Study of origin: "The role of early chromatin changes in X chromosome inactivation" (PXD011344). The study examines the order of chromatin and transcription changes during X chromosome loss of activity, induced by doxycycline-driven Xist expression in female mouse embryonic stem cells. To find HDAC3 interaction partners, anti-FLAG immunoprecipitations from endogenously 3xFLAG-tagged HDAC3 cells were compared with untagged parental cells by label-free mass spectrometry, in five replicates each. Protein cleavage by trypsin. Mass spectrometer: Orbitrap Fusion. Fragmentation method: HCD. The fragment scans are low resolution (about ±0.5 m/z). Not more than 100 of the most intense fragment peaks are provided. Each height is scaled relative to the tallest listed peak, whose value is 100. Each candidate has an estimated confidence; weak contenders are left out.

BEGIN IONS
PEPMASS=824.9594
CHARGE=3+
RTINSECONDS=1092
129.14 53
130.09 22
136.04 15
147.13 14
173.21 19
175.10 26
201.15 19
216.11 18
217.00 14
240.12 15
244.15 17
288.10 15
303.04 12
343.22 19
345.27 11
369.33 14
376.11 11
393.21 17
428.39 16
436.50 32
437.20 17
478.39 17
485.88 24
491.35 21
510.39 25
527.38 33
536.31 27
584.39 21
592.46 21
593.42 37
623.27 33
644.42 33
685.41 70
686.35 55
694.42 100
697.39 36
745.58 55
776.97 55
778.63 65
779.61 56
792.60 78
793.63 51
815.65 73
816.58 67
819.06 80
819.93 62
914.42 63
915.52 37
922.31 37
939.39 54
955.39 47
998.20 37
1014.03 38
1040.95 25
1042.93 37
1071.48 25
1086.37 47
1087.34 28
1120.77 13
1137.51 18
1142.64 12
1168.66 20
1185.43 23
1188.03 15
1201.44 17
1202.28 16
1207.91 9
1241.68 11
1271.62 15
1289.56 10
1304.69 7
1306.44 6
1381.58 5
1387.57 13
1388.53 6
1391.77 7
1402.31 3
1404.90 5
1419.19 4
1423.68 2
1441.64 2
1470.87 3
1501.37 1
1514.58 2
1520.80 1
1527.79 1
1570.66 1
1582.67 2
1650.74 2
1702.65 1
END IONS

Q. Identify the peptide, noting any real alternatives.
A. [Acetyl]-MYHHEDDTNSDM[Oxidation]NSDDDMSR (very high)

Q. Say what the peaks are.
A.
136.04 → Y immonium
175.10 → y1
244.15 → y2-H2O
376.11 → y3-NH3
393.21 → y3
428.39 → b6++
485.88 → b7++
536.31 → b8++
593.42 → b9++
623.27 → y5
685.41 → b11-H2O++
694.42 → b11++
819.06 → precursor-H2O+++
939.39 → y8
1040.95 → b17++
1071.48 → b8
1086.37 → y9
1087.34 → y9 isotope
1185.43 → b9
1201.44 → y10
1202.28 → y10 isotope
1387.57 → b11
1388.53 → b11 isotope
1402.31 → y12

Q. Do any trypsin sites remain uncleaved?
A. The peptide contains none.